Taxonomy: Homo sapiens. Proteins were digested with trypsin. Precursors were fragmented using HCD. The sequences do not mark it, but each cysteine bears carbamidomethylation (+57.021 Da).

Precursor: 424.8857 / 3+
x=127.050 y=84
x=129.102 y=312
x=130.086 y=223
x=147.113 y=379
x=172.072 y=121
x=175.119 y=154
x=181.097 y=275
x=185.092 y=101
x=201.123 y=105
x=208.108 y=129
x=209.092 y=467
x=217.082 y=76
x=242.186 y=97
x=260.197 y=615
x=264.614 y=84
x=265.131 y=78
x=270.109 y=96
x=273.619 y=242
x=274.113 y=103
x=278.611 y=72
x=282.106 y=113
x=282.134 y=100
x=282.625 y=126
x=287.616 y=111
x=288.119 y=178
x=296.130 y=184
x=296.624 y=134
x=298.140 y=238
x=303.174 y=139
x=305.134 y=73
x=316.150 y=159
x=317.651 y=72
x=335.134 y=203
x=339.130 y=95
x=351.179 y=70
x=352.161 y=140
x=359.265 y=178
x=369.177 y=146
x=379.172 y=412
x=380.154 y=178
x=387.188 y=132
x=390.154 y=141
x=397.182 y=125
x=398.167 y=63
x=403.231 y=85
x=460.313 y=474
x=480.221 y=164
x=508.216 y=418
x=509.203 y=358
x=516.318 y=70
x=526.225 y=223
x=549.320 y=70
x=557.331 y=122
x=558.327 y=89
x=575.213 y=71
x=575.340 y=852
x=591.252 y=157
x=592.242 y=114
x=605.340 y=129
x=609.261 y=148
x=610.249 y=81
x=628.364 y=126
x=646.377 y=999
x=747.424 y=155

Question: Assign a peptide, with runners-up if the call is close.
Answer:
  QPGNETADTVLK | very strong, 99%

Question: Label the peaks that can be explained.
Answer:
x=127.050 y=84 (unknown)
x=129.102 y=312 (y1-H2O)
x=130.086 y=223 (y1-NH3)
x=147.113 y=379 (y1)
x=172.072 y=121 (internal-GN)
x=175.119 y=154 (unknown)
x=181.097 y=275 (unknown)
x=185.092 y=101 (unknown)
x=201.123 y=105 (internal-TV)
x=208.108 y=129 (b2-H2O)
x=209.092 y=467 (b2-NH3)
x=217.082 y=76 (internal-DT)
x=242.186 y=97 (y2-H2O)
x=260.197 y=615 (y2)
x=264.614 y=84 (unknown)
x=265.131 y=78 (b3-H2O)
x=270.109 y=96 (internal-TAD-H2O)
x=273.619 y=242 (unknown)
x=274.113 y=103 (unknown)
x=278.611 y=72 (unknown)
x=282.106 y=113 (unknown)
x=282.134 y=100 (unknown)
x=282.625 y=126 (unknown)
x=287.616 y=111 (unknown)
x=288.119 y=178 (internal-TAD)
x=296.130 y=184 (unknown)
x=296.624 y=134 (unknown)
x=298.140 y=238 (internal-DTV-H2O)
x=303.174 y=139 (unknown)
x=305.134 y=73 (unknown)
x=316.150 y=159 (internal-DTV)
x=317.651 y=72 (unknown)
x=335.134 y=203 (unknown)
x=339.130 y=95 (unknown)
x=351.179 y=70 (unknown)
x=352.161 y=140 (unknown)
x=359.265 y=178 (y3)
x=369.177 y=146 (unknown)
x=379.172 y=412 (b4-H2O)
x=380.154 y=178 (b4-NH3)
x=387.188 y=132 (internal-ADTV)
x=390.154 y=141 (unknown)
x=397.182 y=125 (b4)
x=398.167 y=63 (internal-PGNE)
x=403.231 y=85 (unknown)
x=460.313 y=474 (y4)
x=480.221 y=164 (unknown)
x=508.216 y=418 (b5-H2O)
x=509.203 y=358 (b5-NH3)
x=516.318 y=70 (unknown)
x=526.225 y=223 (b5)
x=549.320 y=70 (unknown)
x=557.331 y=122 (y5-H2O)
x=558.327 y=89 (unknown)
x=575.213 y=71 (unknown)
x=575.340 y=852 (y5)
x=591.252 y=157 (unknown)
x=592.242 y=114 (unknown)
x=605.340 y=129 (unknown)
x=609.261 y=148 (b6-H2O)
x=610.249 y=81 (b6-NH3)
x=628.364 y=126 (y6-H2O)
x=646.377 y=999 (y6)
x=747.424 y=155 (y7)